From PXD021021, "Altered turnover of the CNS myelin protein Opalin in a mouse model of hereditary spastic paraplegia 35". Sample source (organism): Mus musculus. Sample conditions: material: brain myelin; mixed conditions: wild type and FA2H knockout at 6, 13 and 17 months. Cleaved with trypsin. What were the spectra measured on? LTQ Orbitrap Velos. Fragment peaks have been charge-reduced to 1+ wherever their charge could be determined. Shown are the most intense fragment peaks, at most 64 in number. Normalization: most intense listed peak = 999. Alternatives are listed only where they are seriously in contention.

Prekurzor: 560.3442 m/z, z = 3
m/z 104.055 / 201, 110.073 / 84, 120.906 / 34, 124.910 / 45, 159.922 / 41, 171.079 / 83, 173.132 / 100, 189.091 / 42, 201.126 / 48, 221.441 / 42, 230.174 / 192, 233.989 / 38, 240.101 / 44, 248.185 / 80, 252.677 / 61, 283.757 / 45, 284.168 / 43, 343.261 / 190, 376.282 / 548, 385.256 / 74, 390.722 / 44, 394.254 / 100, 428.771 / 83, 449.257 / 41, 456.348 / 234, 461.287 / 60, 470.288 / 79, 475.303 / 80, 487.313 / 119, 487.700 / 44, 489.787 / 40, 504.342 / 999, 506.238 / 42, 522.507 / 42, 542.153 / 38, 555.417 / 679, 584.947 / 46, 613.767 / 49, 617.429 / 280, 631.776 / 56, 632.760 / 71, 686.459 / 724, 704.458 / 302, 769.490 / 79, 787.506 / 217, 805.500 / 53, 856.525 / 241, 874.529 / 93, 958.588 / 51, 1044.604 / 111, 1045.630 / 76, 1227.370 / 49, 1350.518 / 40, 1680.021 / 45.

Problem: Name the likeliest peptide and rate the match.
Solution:
1) [+229.1629]-LLVMTSTSLQK[+229.1629] [99%]

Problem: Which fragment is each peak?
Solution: y(1) at 376.28, y(2) at 504.34, y(2)(2+) at 252.68, y(3) at 617.43, y(4) at 704.46, y(5) at 805.50, b(1) at 343.26, b(2) at 456.35, b(3) at 555.42, b(4) at 686.46, b(5) at 787.51, y(2)-17 at 487.31, y(5)-18(2+) at 394.25, b(5)-18 at 769.49, b(6)-18 at 856.53, b(8)-18 at 1044.60, int. TS-18 at 171.08, int. SL-28 at 173.13, int. TS at 189.09, int. SL at 201.13, M immonium at 104.06, whole tag at 230.17

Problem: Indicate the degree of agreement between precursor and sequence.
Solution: The calculated m/z equals 560.3441; accordingly, the error equals +0.2 ppm.

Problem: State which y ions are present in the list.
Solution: y1, y2, y3, y4 and y5.